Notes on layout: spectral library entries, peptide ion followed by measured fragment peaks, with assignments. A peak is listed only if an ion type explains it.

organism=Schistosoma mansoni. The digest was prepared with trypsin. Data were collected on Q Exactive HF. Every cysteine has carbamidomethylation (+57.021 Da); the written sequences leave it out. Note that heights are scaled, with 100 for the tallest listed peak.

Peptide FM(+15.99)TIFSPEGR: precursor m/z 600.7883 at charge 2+
1) {84.045, 5%} [E-18 immonium]
2) {86.097, 100%} [L/I immonium]
3) {102.055, 5%} [E immonium]
4) {120.081, 50%} [F immonium]
5) {158.092, 6%} [y1-17]
6) {175.118, 17%} [y1]
7) {232.140, 5%} [y2]
8) {295.112, 6%} [b2]
9) {545.269, 14%} [y5]
10) {692.335, 26%} [y6]
11) {906.466, 35%} [y8]
Est. probability: 0.99